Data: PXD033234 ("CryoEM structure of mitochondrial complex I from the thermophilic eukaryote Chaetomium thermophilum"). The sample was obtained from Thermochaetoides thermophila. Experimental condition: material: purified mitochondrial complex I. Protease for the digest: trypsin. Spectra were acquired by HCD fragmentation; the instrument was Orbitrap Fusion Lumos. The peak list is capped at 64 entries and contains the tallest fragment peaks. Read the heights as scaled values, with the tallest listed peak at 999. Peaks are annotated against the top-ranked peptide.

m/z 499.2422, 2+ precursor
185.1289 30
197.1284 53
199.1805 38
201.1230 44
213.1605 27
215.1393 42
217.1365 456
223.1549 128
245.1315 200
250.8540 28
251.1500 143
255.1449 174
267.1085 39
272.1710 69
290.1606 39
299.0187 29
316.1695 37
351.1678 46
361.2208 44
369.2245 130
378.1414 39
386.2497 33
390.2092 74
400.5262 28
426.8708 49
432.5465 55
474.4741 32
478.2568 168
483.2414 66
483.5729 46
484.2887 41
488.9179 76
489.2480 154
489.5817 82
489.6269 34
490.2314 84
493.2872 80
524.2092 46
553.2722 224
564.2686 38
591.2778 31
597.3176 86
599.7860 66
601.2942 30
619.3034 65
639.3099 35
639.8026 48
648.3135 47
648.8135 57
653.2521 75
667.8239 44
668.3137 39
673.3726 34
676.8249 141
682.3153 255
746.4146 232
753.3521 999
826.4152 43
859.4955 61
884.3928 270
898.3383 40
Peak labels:
390.2092: y3
553.2722: y4
682.3153: y5
753.3521: y6
884.3928: y7
245.1315: b2
316.1695: b3
217.1365: a2
490.2314: p-H2O 2+
Best candidate: LMAEYSQR
Probability: 0.99
Formula: C42H68N12O14S; Calculated mass: 996.4699 Da; Intensity explained: 44%; Bonds covered: 5 of 7; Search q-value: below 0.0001; Protein match: Synaptobrevin homolog YKT6 (CTHT_0032860, G0S5G3); Residues: 137-144; Taxon: Chaetomium thermophilum; Stretches of unproven order: S6-R8